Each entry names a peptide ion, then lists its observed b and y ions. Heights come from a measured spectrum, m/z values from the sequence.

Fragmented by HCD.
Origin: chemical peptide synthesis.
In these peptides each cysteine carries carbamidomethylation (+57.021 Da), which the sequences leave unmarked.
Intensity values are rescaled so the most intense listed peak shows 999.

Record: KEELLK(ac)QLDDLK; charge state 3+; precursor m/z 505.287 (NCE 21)
Peak: 147.113 / 70 <y1>
Peak: 258.145 / 10 <b2>
Peak: 260.197 / 190 <y2>
Peak: 302.171 / 80 <y5++>
Peak: 366.200 / 130 <y6++>
Peak: 375.224 / 50 <y3>
Peak: 387.187 / 20 <b3>
Peak: 392.234 / 749 <b6++>
Peak: 451.253 / 400 <y7++>
Peak: 456.263 / 200 <b7++>
Peak: 490.251 / 410 <y4>
Peak: 500.271 / 320 <b4>
Peak: 507.795 / 80 <y8++>
Peak: 512.805 / 110 <b8++>
Peak: 564.337 / 10 <y9++>
Peak: 603.335 / 729 <y5>
Peak: 613.356 / 509 <b5>
Peak: 627.832 / 80 <b10++>
Peak: 628.858 / 10 <y10++>
Peak: 731.393 / 999 <y6>
Peak: 783.461 / 280 <b6>
Peak: 901.499 / 190 <y7>
Peak: 911.520 / 190 <b7>
Peak: 1254.658 / 10 <b10>

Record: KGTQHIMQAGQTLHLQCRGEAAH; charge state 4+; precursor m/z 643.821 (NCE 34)
Peak: 156.077 / 999 <y1>
Peak: 186.124 / 60 <b2>
Peak: 227.114 / 50 <y2>
Peak: 276.648 / 70 <b5++>
Peak: 298.151 / 30 <y3>
Peak: 333.190 / 80 <b6++>
Peak: 393.521 / 20 <y10+++>
Peak: 398.710 / 40 <b7++>
Peak: 431.216 / 20 <y11+++>
Peak: 462.740 / 110 <b8++>
Peak: 464.898 / 20 <y12+++>
Peak: 498.258 / 60 <b9++>
Peak: 521.248 / 80 <y9++>
Peak: 526.592 / 40 <y14+++>
Peak: 526.769 / 40 <b10++>
Peak: 550.271 / 20 <y15+++>
Peak: 552.289 / 280 <b5>
Peak: 589.778 / 160 <y10++>
Peak: 590.798 / 40 <b11++>
Peak: 640.316 / 40 <y6>
Peak: 641.322 / 30 <b12++>
Peak: 646.320 / 80 <y11++>
Peak: 665.373 / 110 <b6>
Peak: 696.844 / 80 <y12++>
Peak: 720.018 / 30 <y19+++>
Peak: 759.044 / 40 <b20+++>
Peak: 782.723 / 30 <b21+++>
Peak: 789.384 / 140 <y14++>
Peak: 796.413 / 110 <b7>
Peak: 800.347 / 50 <y7>
Peak: 806.402 / 40 <b22+++>
Peak: 815.394 / 40 <y22+++>
Peak: 824.902 / 180 <y15++>
Peak: 888.932 / 40 <y16++>
Peak: 928.405 / 60 <y8>
Peak: 954.452 / 110 <y17++>
Peak: 1041.489 / 80 <y9>
Peak: 1178.548 / 40 <y10>

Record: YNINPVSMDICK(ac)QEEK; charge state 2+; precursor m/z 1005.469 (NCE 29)
Peak: 147.113 / 20 <y1>
Peak: 276.155 / 40 <y2>
Peak: 278.114 / 999 <b2>
Peak: 391.198 / 200 <b3>
Peak: 405.198 / 40 <y3>
Peak: 505.241 / 150 <b4>
Peak: 533.257 / 70 <y4>
Peak: 602.293 / 30 <b5>
Peak: 701.362 / 30 <b6>
Peak: 703.362 / 110 <y5>
Peak: 753.352 / 160 <y12++>
Peak: 810.374 / 30 <y13++>
Peak: 863.393 / 210 <y6>
Peak: 976.477 / 130 <y7>
Peak: 1034.461 / 20 <b9>
Peak: 1091.504 / 170 <y8>
Peak: 1222.544 / 140 <y9>
Peak: 1309.576 / 360 <y10>
Peak: 1408.645 / 60 <y11>
Peak: 1505.697 / 430 <y12>
Peak: 1619.740 / 90 <y13>

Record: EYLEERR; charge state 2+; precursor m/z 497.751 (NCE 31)
Peak: 175.119 / 699 <y1>
Peak: 293.113 / 470 <b2>
Peak: 331.220 / 470 <y2>
Peak: 351.698 / 360 <y5++>
Peak: 406.197 / 130 <b3>
Peak: 433.230 / 999 <y6++>
Peak: 460.263 / 230 <y3>
Peak: 589.305 / 270 <y4>
Peak: 702.389 / 290 <y5>
Peak: 820.384 / 300 <b6>

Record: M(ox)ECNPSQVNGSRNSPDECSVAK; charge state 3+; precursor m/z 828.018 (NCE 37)
Peak: 147.113 / 370 <y1>
Peak: 218.150 / 679 <y2>
Peak: 277.085 / 629 <b2>
Peak: 317.218 / 200 <y3>
Peak: 404.250 / 210 <y4>
Peak: 437.116 / 420 <b3>
Peak: 551.159 / 120 <b4>
Peak: 564.281 / 180 <y5>
Peak: 675.309 / 60 <y12++>
Peak: 693.324 / 240 <y6>
Peak: 703.820 / 90 <y13++>
Peak: 745.809 / 60 <b13++>
Peak: 760.842 / 280 <y14++>
Peak: 810.376 / 280 <y15++>
Peak: 874.405 / 200 <y16++>
Peak: 905.403 / 180 <y8>
Peak: 917.921 / 200 <y17++>
Peak: 966.447 / 999 <y18++>
Peak: 992.435 / 90 <y9>
Peak: 1023.469 / 180 <y19++>
Peak: 1103.484 / 80 <y20++>
Peak: 1406.633 / 70 <y13>
Peak: 1520.676 / 160 <y14>
Peak: 1619.744 / 70 <y15>

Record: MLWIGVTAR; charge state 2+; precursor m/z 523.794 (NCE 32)
Peak: 175.119 / 50 <y1>
Peak: 245.132 / 210 <b2>
Peak: 246.156 / 10 <y2>
Peak: 347.204 / 60 <y3>
Peak: 401.732 / 20 <y7++>
Peak: 431.211 / 200 <b3>
Peak: 446.272 / 70 <y4>
Peak: 503.294 / 999 <y5>
Peak: 544.295 / 20 <b4>
Peak: 616.378 / 569 <y6>
Peak: 802.457 / 649 <y7>
Peak: 915.541 / 70 <y8>

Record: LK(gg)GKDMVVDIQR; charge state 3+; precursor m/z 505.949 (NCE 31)
Peak: 175.119 / 180 <y1>
Peak: 303.178 / 80 <y2>
Peak: 315.682 / 40 <y5++>
Peak: 328.690 / 40 <b5++>
Peak: 394.210 / 80 <b6++>
Peak: 416.262 / 340 <y3>
Peak: 430.737 / 40 <y7++>
Peak: 443.744 / 130 <b7++>
Peak: 531.289 / 869 <y4>
Peak: 550.792 / 70 <b9++>
Peak: 580.808 / 130 <y10++>
Peak: 630.357 / 999 <y5>
Peak: 656.373 / 120 <b5>
Peak: 701.877 / 250 <y11++>
Peak: 729.425 / 150 <y6>
Peak: 787.413 / 240 <b6>
Peak: 860.466 / 60 <y7>
Peak: 886.482 / 170 <b7>
Peak: 975.493 / 60 <y8>

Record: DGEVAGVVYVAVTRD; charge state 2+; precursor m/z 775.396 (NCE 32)
Peak: 134.045 / 136 <y1>
Peak: 173.056 / 227 <b2>
Peak: 290.146 / 91 <y2>
Peak: 302.098 / 999 <b3>
Peak: 391.194 / 136 <y3>
Peak: 401.167 / 182 <b4>
Peak: 472.204 / 91 <b5>
Peak: 490.262 / 136 <y4>
Peak: 529.225 / 182 <b6>
Peak: 561.299 / 272 <y5>
Peak: 628.294 / 91 <b7>
Peak: 660.367 / 182 <y6>
Peak: 717.883 / 363 <y14++>
Peak: 727.362 / 91 <b8>
Peak: 823.431 / 636 <y7>
Peak: 922.499 / 818 <y8>
Peak: 1021.568 / 227 <y9>
Peak: 1078.589 / 954 <y10>
Peak: 1149.626 / 863 <y11>
Peak: 1248.695 / 136 <y12>

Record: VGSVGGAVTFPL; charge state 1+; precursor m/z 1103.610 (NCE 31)
Peak: 229.155 / 835 <y2>
Peak: 244.129 / 71 <b3>
Peak: 343.198 / 118 <b4>
Peak: 376.223 / 223 <y3>
Peak: 400.219 / 94 <b5>
Peak: 457.241 / 71 <b6>
Peak: 528.278 / 999 <b7>
Peak: 627.346 / 306 <b8>
Peak: 728.394 / 212 <b9>
Peak: 875.462 / 188 <b10>

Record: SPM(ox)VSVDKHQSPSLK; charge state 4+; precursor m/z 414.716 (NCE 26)
Peak: 147.113 / 280 <y1>
Peak: 185.092 / 160 <b2>
Peak: 222.644 / 190 <y4++>
Peak: 260.197 / 130 <y2>
Peak: 266.160 / 30 <y5++>
Peak: 308.847 / 40 <y8+++>
Peak: 330.190 / 30 <y6++>
Peak: 332.127 / 100 <b3>
Peak: 333.164 / 20 <b9+++>
Peak: 347.189 / 50 <y9+++>
Peak: 347.229 / 120 <y3>
Peak: 375.850 / 210 <b10+++>
Peak: 380.212 / 30 <y10+++>
Peak: 398.719 / 529 <y7++>
Peak: 404.861 / 140 <b11+++>
Peak: 409.223 / 60 <y11+++>
Peak: 431.196 / 300 <b4>
Peak: 437.212 / 50 <b12+++>
Peak: 442.245 / 70 <y12+++>
Peak: 444.282 / 709 <y4>
Peak: 462.767 / 350 <y8++>
Peak: 491.257 / 330 <y13+++>
Peak: 499.242 / 80 <b9++>
Peak: 503.917 / 20 <b14+++>
Peak: 518.228 / 180 <b5>
Peak: 520.280 / 839 <y9++>
Peak: 523.608 / 999 <y14+++>
Peak: 531.314 / 170 <y5>
Peak: 563.271 / 70 <b10++>
Peak: 569.814 / 440 <y10++>
Peak: 606.788 / 30 <b11++>
Peak: 613.330 / 410 <y11++>
Peak: 655.314 / 40 <b12++>
Peak: 659.372 / 120 <y6>
Peak: 662.865 / 180 <y12++>
Peak: 698.830 / 80 <b13++>
Peak: 736.382 / 60 <y13++>
Peak: 796.431 / 190 <y7>

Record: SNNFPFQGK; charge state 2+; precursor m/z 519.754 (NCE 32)
Peak: 147.113 / 230 <y1>
Peak: 202.082 / 480 <b2>
Peak: 204.134 / 150 <y2>
Peak: 316.125 / 180 <b3>
Peak: 332.193 / 120 <y3>
Peak: 463.194 / 60 <b4>
Peak: 479.261 / 170 <y4>
Peak: 576.314 / 999 <y5>
Peak: 723.382 / 210 <y6>
Peak: 837.425 / 180 <y7>

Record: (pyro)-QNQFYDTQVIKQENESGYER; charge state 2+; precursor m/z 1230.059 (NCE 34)
Peak: 175.119 / 130 <y1>
Peak: 226.082 / 110 <b2>
Peak: 304.162 / 40 <y2>
Peak: 354.141 / 999 <b3>
Peak: 467.225 / 30 <y3>
Peak: 501.209 / 569 <b4>
Peak: 524.246 / 70 <y4>
Peak: 611.278 / 190 <y5>
Peak: 620.284 / 20 <y10++>
Peak: 664.273 / 190 <b5>
Peak: 676.826 / 20 <y11++>
Peak: 726.360 / 10 <y12++>
Peak: 740.321 / 60 <y6>
Peak: 779.299 / 50 <b6>
Peak: 840.913 / 100 <y14++>
Peak: 854.364 / 170 <y7>
Peak: 880.347 / 130 <b7>
Peak: 898.427 / 30 <y15++>
Peak: 979.958 / 40 <y16++>
Peak: 983.406 / 190 <y8>
Peak: 1008.406 / 10 <b8>
Peak: 1053.492 / 20 <y17++>
Peak: 1107.474 / 60 <b9>
Peak: 1111.465 / 300 <y9>
Peak: 1239.560 / 430 <y10>
Peak: 1352.644 / 350 <y11>
Peak: 1451.713 / 160 <y12>
Peak: 1476.712 / 10 <b12>
Peak: 1579.771 / 70 <y13>
Peak: 1680.819 / 70 <y14>
Peak: 1795.846 / 80 <y15>
Peak: 1958.909 / 30 <y16>

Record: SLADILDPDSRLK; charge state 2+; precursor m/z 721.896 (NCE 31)
Peak: 147.113 / 20 <y1>
Peak: 201.123 / 330 <b2>
Peak: 272.160 / 100 <b3>
Peak: 358.208 / 20 <y6++>
Peak: 387.187 / 420 <b4>
Peak: 415.722 / 10 <y7++>
Peak: 500.271 / 140 <b5>
Peak: 503.330 / 290 <y4>
Peak: 528.806 / 40 <y9++>
Peak: 586.320 / 40 <y10++>
Peak: 613.356 / 30 <b6>
Peak: 618.357 / 20 <y5>
Peak: 621.838 / 100 <y11++>
Peak: 678.380 / 20 <y12++>
Peak: 715.410 / 999 <y6>
Peak: 728.383 / 40 <b7>
Peak: 830.437 / 350 <y7>
Peak: 943.521 / 400 <y8>
Peak: 1056.605 / 110 <y9>
Peak: 1171.632 / 120 <y10>
Peak: 1242.669 / 110 <y11>

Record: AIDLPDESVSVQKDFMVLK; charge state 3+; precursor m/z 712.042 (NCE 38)
Peak: 147.113 / 310 <y1>
Peak: 185.128 / 549 <b2>
Peak: 260.197 / 280 <y2>
Peak: 300.155 / 999 <b3>
Peak: 359.265 / 70 <y3>
Peak: 490.306 / 50 <y4>
Peak: 637.374 / 110 <y5>
Peak: 690.881 / 40 <y12++>
Peak: 749.375 / 70 <b14++>
Peak: 752.401 / 90 <y6>
Peak: 812.916 / 30 <y14++>
Peak: 861.443 / 140 <y15++>
Peak: 880.496 / 100 <y7>
Peak: 1008.555 / 100 <y8>
Peak: 1107.623 / 90 <y9>
Peak: 1194.655 / 230 <y10>
Peak: 1293.724 / 40 <y11>
Peak: 1380.755 / 20 <y12>